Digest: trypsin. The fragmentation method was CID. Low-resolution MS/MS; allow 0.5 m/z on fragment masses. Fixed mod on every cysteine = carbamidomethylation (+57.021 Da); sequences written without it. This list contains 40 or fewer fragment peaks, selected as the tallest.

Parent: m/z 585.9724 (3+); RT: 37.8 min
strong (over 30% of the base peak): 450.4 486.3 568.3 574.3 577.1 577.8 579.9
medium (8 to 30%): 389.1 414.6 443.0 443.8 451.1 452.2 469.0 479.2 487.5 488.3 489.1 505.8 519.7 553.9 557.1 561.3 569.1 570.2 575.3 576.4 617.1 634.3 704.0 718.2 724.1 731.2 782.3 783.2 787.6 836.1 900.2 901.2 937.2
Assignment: YKVDYIAGGATQNSIR
Assignment confidence: fairly high, 90%
Also possible: none
PTMs: none | Matched intensity: 23% | Bonds covered: 4 of 15 | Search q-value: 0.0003
Ion assignments:
| m/z | ion |
|---|---|
| 489.1 | y4 |
| 617.1 | y5 |
| 718.2 | y6 |
| 782.3 | b6 |
| 519.7 | b10++ |
| 634.3 | b12++ |
| 561.3 | b11-H2O++ |
| 579.9 | parent-H2O+++ |
| 783.2 | b6 isotope |